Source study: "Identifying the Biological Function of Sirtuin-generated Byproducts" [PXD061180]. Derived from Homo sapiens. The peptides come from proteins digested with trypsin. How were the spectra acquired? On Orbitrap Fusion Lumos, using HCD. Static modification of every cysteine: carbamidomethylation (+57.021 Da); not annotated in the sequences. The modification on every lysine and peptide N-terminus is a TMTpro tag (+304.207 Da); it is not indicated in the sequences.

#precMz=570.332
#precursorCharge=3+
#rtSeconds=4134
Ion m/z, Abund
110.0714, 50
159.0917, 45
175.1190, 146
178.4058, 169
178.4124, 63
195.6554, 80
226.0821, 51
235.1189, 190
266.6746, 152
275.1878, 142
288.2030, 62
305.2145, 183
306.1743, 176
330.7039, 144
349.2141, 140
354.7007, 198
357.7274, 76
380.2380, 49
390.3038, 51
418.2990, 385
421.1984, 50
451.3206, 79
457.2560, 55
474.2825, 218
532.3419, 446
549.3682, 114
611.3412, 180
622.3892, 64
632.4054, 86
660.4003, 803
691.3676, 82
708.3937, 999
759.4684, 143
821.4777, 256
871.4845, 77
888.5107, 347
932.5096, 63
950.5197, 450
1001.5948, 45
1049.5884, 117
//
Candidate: LNQVELPHWLR
Chance of being right: 0.99
Modifications: only the fixed ones; Molecular formula: C73[13C]7H126N20[15N]2O19; Bonds covered: 10 of 10; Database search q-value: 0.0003; Protein: Phosphatidylserine decarboxylase proenzyme, mitochondrial (PISD, Q9UG56); Position in protein: 126-136; Neutral mass: 1707.974 Da; Order not fixed by the main ion series: none
Peak assignments: 175.1190 is y(1)+ | 288.2030 is y(2)+ | 474.2825 is y(3)+ | 611.3412 is y(4)+ | 306.1743 is y(4)++ | 708.3937 is y(5)+ | 354.7007 is y(5)++ | 821.4777 is y(6)+ | 950.5197 is y(7)+ | 1049.5884 is y(8)+ | 418.2990 is b(1)+ | 532.3419 is b(2)+ | 660.4003 is b(3)+ | 759.4684 is b(4)+ | 888.5107 is b(5)+ | 1001.5948 is b(6)+ | 457.2560 is y(3)-NH3+ | 691.3676 is y(5)-NH3+ | 932.5096 is y(7)-H2O+ | 871.4845 is b(5)-NH3+ | 390.3038 is a(1)+ | 632.4054 is a(3)+ | 235.1189 is int PH | 421.1984 is int PHW | 110.0714 is H immonium | 159.0917 is W immonium | 305.2145 is cleaved tag